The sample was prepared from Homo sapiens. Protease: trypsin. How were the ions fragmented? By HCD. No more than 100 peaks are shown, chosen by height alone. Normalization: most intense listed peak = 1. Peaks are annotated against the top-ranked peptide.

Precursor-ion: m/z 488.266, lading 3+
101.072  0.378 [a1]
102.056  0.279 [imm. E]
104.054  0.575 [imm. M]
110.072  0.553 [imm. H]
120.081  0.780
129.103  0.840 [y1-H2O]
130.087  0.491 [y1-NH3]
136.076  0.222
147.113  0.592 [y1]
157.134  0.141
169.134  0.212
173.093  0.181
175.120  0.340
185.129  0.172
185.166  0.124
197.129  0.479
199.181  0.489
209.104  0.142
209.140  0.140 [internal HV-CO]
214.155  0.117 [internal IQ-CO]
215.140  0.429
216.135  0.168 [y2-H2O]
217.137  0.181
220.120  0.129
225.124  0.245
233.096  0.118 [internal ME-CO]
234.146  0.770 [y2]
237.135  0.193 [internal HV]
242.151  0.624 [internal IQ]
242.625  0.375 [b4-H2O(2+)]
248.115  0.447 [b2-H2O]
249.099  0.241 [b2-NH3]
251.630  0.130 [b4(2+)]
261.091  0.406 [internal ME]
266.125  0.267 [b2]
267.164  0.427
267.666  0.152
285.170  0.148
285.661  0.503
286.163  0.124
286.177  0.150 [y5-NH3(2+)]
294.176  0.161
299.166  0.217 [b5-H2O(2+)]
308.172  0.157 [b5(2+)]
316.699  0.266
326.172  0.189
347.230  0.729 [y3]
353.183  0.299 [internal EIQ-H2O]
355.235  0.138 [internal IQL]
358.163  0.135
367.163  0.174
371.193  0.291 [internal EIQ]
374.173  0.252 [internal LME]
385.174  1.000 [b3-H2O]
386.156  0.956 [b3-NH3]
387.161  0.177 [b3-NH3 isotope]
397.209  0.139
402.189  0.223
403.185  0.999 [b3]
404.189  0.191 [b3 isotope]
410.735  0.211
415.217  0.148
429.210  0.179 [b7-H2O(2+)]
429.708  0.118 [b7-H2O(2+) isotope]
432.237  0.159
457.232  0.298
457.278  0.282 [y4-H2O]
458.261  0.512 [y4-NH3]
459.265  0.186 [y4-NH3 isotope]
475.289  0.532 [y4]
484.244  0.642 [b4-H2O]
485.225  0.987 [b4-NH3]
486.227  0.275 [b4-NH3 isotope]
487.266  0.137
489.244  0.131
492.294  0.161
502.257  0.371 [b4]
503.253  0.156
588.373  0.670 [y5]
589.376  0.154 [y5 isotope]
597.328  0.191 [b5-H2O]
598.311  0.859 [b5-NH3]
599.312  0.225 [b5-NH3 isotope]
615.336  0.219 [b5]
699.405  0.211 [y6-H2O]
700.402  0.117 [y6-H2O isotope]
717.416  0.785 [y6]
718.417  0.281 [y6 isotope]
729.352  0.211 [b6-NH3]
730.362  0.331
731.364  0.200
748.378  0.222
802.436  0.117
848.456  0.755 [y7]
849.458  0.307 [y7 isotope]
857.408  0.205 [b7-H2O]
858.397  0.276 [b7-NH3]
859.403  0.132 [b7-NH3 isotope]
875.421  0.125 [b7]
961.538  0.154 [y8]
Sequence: QHHVLMEIQLSK, probability 99%
Modified residues: none
Monoisotopic mass: 1461.7762 Da
Bond coverage: 10 of 11
Species: Homo sapiens
Measured neutral mass: 1461.776 Da
Stretches of unproven order: Q1-H2